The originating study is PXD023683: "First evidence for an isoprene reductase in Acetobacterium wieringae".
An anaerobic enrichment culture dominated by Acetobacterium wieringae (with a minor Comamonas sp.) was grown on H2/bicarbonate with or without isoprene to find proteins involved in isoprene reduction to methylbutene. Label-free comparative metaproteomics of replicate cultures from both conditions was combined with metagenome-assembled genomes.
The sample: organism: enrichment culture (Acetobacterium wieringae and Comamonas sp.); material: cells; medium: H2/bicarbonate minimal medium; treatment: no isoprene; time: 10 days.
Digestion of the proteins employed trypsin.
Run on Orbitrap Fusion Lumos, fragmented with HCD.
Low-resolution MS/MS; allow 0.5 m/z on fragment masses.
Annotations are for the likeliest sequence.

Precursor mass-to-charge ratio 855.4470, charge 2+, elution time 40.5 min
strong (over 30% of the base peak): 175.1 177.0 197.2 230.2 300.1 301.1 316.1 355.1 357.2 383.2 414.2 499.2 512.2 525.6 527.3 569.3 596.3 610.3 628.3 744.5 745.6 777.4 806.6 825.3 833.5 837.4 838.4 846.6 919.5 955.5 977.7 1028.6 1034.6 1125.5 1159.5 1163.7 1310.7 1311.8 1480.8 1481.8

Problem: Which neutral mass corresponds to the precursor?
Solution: Multiplying (m/z − 1.00728) by 2 gives a neutral mass of 1708.879 Da.

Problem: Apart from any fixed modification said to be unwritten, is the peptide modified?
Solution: The answer is no.

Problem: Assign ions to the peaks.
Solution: 175.1 y1 | 230.2 b2 | 383.2 b4-NH3 | 806.6 y6 | 846.6 parent-H2O(2+) | 919.5 y7 | 1034.6 y8 | 1163.7 y9 | 1310.7 y10 | 1311.8 y10 iso1 | 1480.8 y12

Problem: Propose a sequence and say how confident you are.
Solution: QTAVFEDLIYQNLR
ID confidence: near certain

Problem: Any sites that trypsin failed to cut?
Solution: No, none.